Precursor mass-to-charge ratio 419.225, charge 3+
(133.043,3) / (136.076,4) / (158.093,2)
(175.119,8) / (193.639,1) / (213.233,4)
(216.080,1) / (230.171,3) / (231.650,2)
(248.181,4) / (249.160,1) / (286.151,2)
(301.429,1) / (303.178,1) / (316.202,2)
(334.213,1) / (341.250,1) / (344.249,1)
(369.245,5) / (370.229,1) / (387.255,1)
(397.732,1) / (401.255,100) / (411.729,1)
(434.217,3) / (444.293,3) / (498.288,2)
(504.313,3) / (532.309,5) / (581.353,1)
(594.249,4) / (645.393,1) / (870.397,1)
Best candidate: [TMT6plex]-RYLC[Carbamidomethyl]MQR
Certainty: high
Other contenders: none
Modifications: a TMT 6/10/11-plex tag on the N-terminus and carbamidomethylation on C4; Elemental formula: C50[13C]4H91N16[15N]O13S2; Explained intensity: 23%; Protein match: Unconventional myosin-Va (Myo5a, Q99104); Location: 785-791; Order taken from the database: Y2-L3
Fragment matches:
m/z 133.043: Imm-C(cam)
m/z 136.076: Imm-Y
m/z 158.093: y1-NH3
m/z 175.119: y1
m/z 193.639: b1 2+
m/z 230.171: whole tag
m/z 286.151: y2-NH3
m/z 303.178: y2
m/z 411.729: b4 2+
m/z 434.217: y3
m/z 532.309: b2-NH3
m/z 594.249: y4
m/z 645.393: b3-NH3
m/z 870.397: y6

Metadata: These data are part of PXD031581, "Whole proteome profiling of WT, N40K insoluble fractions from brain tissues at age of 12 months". Taxonomy: Mus musculus. Conditions of this sample: run type: fraction series; material: hippocampus; time: 12 months of age; extract: RIPA-insoluble fraction (8 M urea, 2% SDS); tmt mix: wild type and N40K transgenic; fraction: 15. The proteins underwent trypsin digestion. Peptides were fragmented with HCD and the spectra were recorded on Q Exactive HF.